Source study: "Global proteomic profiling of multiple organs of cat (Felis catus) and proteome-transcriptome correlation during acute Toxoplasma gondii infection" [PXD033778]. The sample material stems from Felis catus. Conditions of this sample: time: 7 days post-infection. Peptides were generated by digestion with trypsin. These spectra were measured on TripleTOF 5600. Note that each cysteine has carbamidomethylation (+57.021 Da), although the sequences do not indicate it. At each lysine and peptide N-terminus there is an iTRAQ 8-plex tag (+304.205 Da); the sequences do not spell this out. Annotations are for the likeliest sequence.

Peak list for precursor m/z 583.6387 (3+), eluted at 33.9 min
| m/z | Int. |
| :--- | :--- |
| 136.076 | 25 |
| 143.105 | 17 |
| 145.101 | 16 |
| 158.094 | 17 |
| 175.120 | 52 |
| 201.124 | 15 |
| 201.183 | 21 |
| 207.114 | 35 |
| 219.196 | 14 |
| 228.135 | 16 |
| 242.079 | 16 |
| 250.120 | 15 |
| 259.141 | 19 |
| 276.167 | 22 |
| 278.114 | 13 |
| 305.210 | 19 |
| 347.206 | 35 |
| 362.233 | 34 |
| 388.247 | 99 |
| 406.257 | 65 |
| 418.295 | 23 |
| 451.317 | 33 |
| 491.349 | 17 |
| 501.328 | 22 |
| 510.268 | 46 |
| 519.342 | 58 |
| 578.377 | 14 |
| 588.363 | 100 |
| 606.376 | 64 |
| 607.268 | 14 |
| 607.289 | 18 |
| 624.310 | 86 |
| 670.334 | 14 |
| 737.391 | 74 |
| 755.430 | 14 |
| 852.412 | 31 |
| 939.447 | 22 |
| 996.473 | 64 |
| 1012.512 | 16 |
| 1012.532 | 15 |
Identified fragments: 175.120 (y1) | 276.167 (y2) | 347.206 (y3) | 510.268 (y4) | 624.310 (y5) | 737.391 (y6) | 852.412 (y7) | 939.447 (y8) | 996.473 (y9) | 406.257 (b1) | 519.342 (b2) | 606.376 (b3) | 1012.532 (b7) | 158.094 (y1-NH3) | 259.141 (y2-NH3) | 607.289 (y5-NH3) | 607.268 (y11-NH3²⁺) | 501.328 (b2-H2O) | 588.363 (b3-H2O) | 491.349 (a2) | 578.377 (a3) | 201.124 (internal LS) | 228.135 (internal LN) | 250.120 (internal NY-CO) | 278.114 (internal NY) | 136.076 (imm(Y)) | 305.210 (cleaved tag)
Matches:
- TLSFGSDLNYATR (99%)
Modifications: only the fixed ones; Elemental formula: C70[13C]7H121N20[15N]O25; Theoretical neutral mass: 1747.9048 Da; Error: -6.0 ppm; Matched intensity: 73%; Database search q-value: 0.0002; Protein: Eukaryotic translation initiation factor 3 subunit A (EIF3A, A0ABI7WQT7); Observed mass: 1747.894 Da